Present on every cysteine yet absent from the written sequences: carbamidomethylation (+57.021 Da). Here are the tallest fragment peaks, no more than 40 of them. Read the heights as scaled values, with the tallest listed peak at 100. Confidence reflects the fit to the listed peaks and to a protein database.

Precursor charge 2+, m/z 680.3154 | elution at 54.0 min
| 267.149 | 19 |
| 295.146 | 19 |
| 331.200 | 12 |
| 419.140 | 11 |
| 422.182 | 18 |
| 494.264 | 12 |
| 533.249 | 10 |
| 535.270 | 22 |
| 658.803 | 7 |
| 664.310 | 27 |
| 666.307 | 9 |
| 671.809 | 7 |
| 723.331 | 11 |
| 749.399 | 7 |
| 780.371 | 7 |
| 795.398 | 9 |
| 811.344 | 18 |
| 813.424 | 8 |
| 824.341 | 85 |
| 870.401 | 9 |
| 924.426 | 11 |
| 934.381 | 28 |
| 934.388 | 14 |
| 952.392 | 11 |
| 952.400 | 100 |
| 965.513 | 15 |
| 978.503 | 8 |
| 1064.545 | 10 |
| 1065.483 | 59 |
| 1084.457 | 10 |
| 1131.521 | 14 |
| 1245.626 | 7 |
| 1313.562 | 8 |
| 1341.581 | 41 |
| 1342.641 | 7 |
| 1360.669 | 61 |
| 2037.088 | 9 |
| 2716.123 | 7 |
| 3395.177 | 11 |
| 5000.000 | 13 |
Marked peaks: y3 +CSR 422.182; y4 +L 535.270; y5 +E 664.310; y6 +C 824.341; y7 +Q 952.400; y8 +I 1065.483; y8(2+) 533.249; b2 +FF 295.146; y7-H2O 934.388; a2 267.149; p-NH3(2+) 671.809
Best hit: FFIQCELCSR - 80% or FFIQCEICSR - 15%
Observed mass: 1358.616 Da

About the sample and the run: The sample was prepared from Adineta vaga. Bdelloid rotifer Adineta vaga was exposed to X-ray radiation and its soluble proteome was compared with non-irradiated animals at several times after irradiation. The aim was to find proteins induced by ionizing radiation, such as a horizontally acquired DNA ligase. The sample: material: whole animal soluble protein extract. For digestion, trypsin was used. MS/MS acquired on timsTOF Pro.